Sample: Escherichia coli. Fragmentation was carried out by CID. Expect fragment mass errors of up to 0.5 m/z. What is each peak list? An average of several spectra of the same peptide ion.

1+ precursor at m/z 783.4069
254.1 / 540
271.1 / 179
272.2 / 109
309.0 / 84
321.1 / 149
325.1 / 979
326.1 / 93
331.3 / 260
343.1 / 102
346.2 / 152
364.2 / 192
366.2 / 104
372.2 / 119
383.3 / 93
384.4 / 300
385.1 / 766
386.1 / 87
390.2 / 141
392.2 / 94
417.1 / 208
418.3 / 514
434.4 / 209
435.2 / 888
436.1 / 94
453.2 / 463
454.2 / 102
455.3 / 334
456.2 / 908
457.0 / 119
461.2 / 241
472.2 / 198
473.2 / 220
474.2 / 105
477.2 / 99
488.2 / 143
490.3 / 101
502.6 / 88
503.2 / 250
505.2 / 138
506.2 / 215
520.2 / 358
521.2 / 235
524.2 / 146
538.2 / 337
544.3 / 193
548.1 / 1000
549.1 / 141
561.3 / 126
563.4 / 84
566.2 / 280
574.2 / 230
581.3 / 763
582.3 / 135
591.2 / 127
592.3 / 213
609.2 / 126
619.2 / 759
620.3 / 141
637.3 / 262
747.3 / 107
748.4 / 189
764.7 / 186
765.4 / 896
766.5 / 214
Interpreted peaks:
331.3: y3
366.2: b3
418.3: y4
435.2: b4-H2O
436.1: b4-H2O isotope
453.2: b4
454.2: b4 isotope
538.2: a5
566.2: b5
581.3: y5
582.3: y5 isotope
619.2: b6-H2O
620.3: b6-H2O isotope
637.3: b6
765.4: prec-H2O
Candidate: AMYSIAK
How sure: almost certain
PTMs: none | Chemical formula: C35H58N8O10S | Calculated mass: 782.3997 Da | Bond coverage: 5 of 6 | Protein: Tryptophanase (tnaA, P0A853) | Protein positions: 212-218 | Protein's organism: Escherichia coli | Residues the ladder does not order: A1-M2